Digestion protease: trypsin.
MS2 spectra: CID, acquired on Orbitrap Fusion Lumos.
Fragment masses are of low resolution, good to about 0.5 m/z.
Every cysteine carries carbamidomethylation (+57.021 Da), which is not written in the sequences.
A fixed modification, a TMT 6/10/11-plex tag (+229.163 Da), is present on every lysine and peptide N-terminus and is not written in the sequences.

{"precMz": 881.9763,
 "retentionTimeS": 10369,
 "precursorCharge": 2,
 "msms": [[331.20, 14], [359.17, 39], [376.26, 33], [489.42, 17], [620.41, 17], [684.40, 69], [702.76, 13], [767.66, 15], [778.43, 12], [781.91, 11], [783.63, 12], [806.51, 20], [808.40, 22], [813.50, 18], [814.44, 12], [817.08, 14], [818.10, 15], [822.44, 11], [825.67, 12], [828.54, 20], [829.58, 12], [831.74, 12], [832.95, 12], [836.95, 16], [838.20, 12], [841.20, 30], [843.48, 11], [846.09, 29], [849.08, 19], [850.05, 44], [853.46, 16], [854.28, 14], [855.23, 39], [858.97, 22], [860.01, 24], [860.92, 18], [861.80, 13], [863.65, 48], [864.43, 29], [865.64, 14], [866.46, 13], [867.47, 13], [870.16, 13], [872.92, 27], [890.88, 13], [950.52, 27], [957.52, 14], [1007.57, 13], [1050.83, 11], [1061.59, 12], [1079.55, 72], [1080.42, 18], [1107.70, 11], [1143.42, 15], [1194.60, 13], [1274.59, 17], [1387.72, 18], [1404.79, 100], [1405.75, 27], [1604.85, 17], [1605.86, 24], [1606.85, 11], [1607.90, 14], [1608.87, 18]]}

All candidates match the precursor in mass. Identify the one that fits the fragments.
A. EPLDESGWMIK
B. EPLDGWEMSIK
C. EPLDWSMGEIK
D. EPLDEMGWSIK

Choice A, EPLDESGWMIK. b and y ions matched to peaks: 17 for A, 11 for B, 13 for C and 12 for D.

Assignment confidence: firm, 99%
Fragment annotation:
331.20: a1
359.17: b1
376.26: y1
489.42: y2
620.41: y3
684.40: b4
806.51: y4
813.50: b5
863.65: y5
872.92: precursor-H2O²⁺
950.52: y6
957.52: b7
1061.59: y7-H2O
1079.55: y7
1080.42: y7 13C
1194.60: y8
1274.59: b9
1387.72: b10
1404.79: y10
1405.75: y10 13C